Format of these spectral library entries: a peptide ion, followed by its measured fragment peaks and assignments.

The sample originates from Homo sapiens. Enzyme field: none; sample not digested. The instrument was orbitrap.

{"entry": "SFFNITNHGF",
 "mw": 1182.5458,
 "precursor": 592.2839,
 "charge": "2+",
 "ions": {"84.081": 6, "86.097": [38, "L/I immonium"], "87.056": [5, "N immonium"], "89.061": 23, "110.072": [32, "H immonium"], "120.081": [95, "F immonium"], "129.103": 18, "133.086": 28, "136.076": 21, "162.092": 4, "166.086": [5, "y1"], "169.135": 12, "177.112": 7, "184.074": 9, "187.108": 10, "195.089": [4, "int(HG)"], "197.129": 7, "199.181": 4, "205.107": 4, "207.114": [100, "a2"], "217.099": [5, "b2-H2O"], "227.176": 4, "229.155": 10, "235.109": [24, "b2"], "249.160": 40, "252.109": [5, "int(NH)"], "254.150": 6, "262.119": [13, "int(FN)"], "277.156": 36, "325.225": 10, "353.158": [6, "int(TNH)"], "353.219": 18, "357.250": 5, "360.167": [28, "y3"], "371.673": 4, "382.176": [6, "b3"], "404.771": 11, "424.292": 4, "433.261": 5, "451.198": 7, "451.267": 4, "452.289": 16, "454.307": 4, "455.336": 6, "474.213": [5, "y4"], "558.232": [5, "y5-NH3"], "574.295": 4, "575.262": [16, "y5"], "580.382": 7, "612.408": 9, "632.268": 11, "688.341": [14, "y6"], "711.488": 4, "727.359": 5, "741.324": 4, "768.327": 5, "769.330": 14, "785.358": [7, "y7-NH3"], "802.384": [13, "y7"], "808.529": 16, "918.539": 5, "932.426": [6, "y8-NH3"], "949.458": [17, "y8"], "1046.590": 4}}
Assignment confidence: confident

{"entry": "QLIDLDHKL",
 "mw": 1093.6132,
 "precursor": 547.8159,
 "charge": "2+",
 "ions": {"84.043": [2, "Q-NH3 immonium"], "84.081": [4, "K-NH3 immonium"], "86.097": [44, "L/I immonium"], "101.071": [7, "a1"], "110.072": [4, "H immonium"], "112.088": 1, "120.081": 1, "129.103": 6, "136.076": 1, "142.123": 2, "169.134": 2, "187.145": 100, "196.145": 4, "197.129": 8, "199.182": 3, "201.123": 1, "213.102": 6, "214.155": [5, "a2"], "215.140": 45, "224.140": [3, "b2-H2O"], "225.123": [2, "b2-NH3"], "229.118": 1, "242.150": [2, "b2"], "260.197": [3, "y2"], "266.161": 3, "274.103": 2, "277.144": 1, "285.230": 2, "292.678": 1, "328.222": 3, "344.194": 2, "397.257": [5, "y3"], "448.176": 2, "448.253": 1, "473.263": [3, "b8-H2O^2"], "481.206": [1, "int(DLDH)"], "494.268": [3, "y4-H2O"], "512.282": [3, "y4"], "538.807": [3, "precursor-H2O^2"], "539.297": [2, "precursor-NH3^2"], "550.286": 29, "609.301": 2, "625.368": [2, "y5"], "664.312": 4, "665.311": 15, "680.359": [3, "b6-H2O"], "721.324": 1, "722.380": [5, "y6-H2O"], "723.336": 2, "740.393": [4, "y6"], "749.339": 2, "765.356": 10, "766.213": 2, "766.358": 43, "779.374": 2, "853.472": [4, "y7"], "861.432": 2, "862.421": 3, "878.436": 5, "879.440": 31, "993.537": 2}}
Assignment confidence: confident

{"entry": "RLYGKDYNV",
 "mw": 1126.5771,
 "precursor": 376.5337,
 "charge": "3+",
 "ions": {"84.081": [9, "K-NH3 immonium"], "86.097": [12, "L/I immonium"], "88.040": [3, "D immonium"], "91.055": 5, "94.042": 3, "104.072": 2, "107.050": 8, "110.072": 4, "112.088": [3, "R-NH3 immonium"], "114.103": 3, "118.087": [9, "y1"], "120.058": 6, "120.081": 3, "121.603": 2, "122.082": 2, "124.077": 2, "129.103": 11, "136.076": [100, "Y immonium"], "141.103": 6, "147.045": 4, "152.071": 3, "165.055": 2, "169.098": 2, "173.104": 4, "174.136": 2, "182.082": 3, "186.124": [4, "int(GK)"], "203.135": 2, "225.171": 1, "237.092": 7, "242.199": [12, "a2"], "244.214": 27, "251.103": [11, "int(DY-CO)"], "270.193": [32, "b2"], "279.098": [2, "int(DY)"], "283.140": 2, "301.151": [4, "int(GKD)"], "313.211": 5, "314.071": 2, "317.125": 2, "327.097": 4, "358.064": 3, "395.240": 2, "405.261": [3, "a3"], "433.257": [6, "b3"], "436.223": 2, "462.281": [2, "a4"], "464.219": 3, "490.278": [9, "b4"], "507.306": 6, "575.282": 3, "618.372": [4, "b5"], "632.305": 13, "687.398": 3, "715.393": [19, "b6-H2O"], "733.402": [15, "b6"], "743.383": 2, "813.381": 2, "830.421": 10, "831.408": 2, "868.469": [12, "a7"], "896.463": [8, "b7"], "948.449": 3, "1010.501": [2, "b8"]}}
Assignment confidence: confident

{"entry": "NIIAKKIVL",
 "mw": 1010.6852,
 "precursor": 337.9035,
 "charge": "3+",
 "ions": {"72.079": [14, "V immonium"], "84.082": [6, "K-NH3 immonium"], "86.097": [100, "L/I immonium"], "88.040": 2, "96.082": 3, "98.024": 3, "110.024": 2, "110.072": 2, "113.108": 4, "114.092": [2, "y1-H2O"], "129.103": 17, "132.102": [23, "y1"], "141.103": 19, "155.119": 5, "157.134": [5, "int(IA-CO)"], "166.087": 8, "169.073": 5, "170.154": 3, "173.105": 9, "182.154": 6, "183.114": 4, "185.129": [4, "int(IA)"], "199.181": 5, "200.140": [17, "a2"], "215.116": 3, "228.135": [2, "b2"], "231.172": [4, "y2"], "270.697": 2, "271.144": 2, "273.522": 4, "279.172": 13, "296.210": 3, "300.727": [2, "y5^2"], "303.217": 4, "307.195": 7, "313.243": 10, "326.232": 2, "328.238": [3, "int(AKK)"], "353.244": 7, "361.270": 2, "374.779": 3, "375.271": 2, "420.290": 4, "423.778": 2, "441.318": [7, "int(IAKK)"], "446.239": 4, "469.351": [5, "int(KKIV)"], "472.352": [6, "y4"], "512.395": 13, "529.313": 31, "540.389": 25, "553.349": 10, "554.404": 3, "600.445": [7, "y5"], "653.475": 14, "671.485": [56, "y6"], "738.566": 4, "776.539": 7, "784.567": [49, "y7"], "794.555": 4, "818.546": 5, "879.643": 6, "931.634": 9, "977.642": 11}}
Assignment confidence: confident